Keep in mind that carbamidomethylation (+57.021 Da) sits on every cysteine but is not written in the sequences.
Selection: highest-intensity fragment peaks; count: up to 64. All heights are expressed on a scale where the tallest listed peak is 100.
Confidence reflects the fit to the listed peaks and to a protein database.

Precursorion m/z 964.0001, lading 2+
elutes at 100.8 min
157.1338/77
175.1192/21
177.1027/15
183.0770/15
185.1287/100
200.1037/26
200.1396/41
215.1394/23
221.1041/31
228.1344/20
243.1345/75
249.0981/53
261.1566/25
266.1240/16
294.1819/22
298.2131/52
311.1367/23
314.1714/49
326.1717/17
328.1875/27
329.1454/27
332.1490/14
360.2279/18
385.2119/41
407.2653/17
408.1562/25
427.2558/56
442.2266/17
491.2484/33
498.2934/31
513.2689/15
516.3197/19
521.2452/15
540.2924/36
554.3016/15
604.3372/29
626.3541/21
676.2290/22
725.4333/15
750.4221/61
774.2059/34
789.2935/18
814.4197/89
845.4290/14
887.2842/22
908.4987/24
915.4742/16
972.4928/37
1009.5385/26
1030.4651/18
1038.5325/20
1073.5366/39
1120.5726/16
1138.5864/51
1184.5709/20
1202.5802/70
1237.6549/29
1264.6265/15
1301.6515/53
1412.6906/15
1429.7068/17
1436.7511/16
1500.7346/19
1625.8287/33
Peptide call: AIIEAQVETGTPYM[+15.9949]LFK
Confidence: 99%
Close rivals: none
Formula: C88H139N19O27S
Calculated mass: 1925.9809 Da
Precursor mass error: +2.5 ppm
Source protein: Ribonucleoside-diphosphate reductase (101741714, A0A8R2ALM6)
Residues: 399-415
Measured neutral mass: 1925.986 Da
Stretches of unproven order: A1-I2, P12-Y13, F16-K17
Fragment assignments: 294.1819 (y2) | 407.2653 (y3) | 554.3016 (y4) | 814.4197 (y6) | 915.4742 (y7) | 972.4928 (y8) | 1073.5366 (y9) | 1202.5802 (y10) | 1301.6515 (y11) | 1429.7068 (y12) | 1500.7346 (y13) | 185.1287 (b2) | 298.2131 (b3) | 427.2558 (b4) | 498.2934 (b5) | 626.3541 (b6) | 750.4221 (y6-CH4SO) | 1009.5385 (y9-CH4SO) | 1138.5864 (y10-CH4SO) | 1184.5709 (y10-H2O) | 1237.6549 (y11-CH4SO) | 1412.6906 (y12-NH3) | 1436.7511 (y13-CH4SO) | 157.1338 (a2) | 311.1367 (internal EAQ-H2O) | 314.1714 (internal IEA) | 329.1454 (internal EAQ) | 521.2452 (internal PYM[+15.9949]L)

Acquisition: Sample species: Bombyx mori. Recorded for this sample: material: whole animal; time: egg, freshly laid (white); stage: egg. Proteolysis: trypsin. Fragment spectra were generated by HCD and measured on Orbitrap Exploris 480.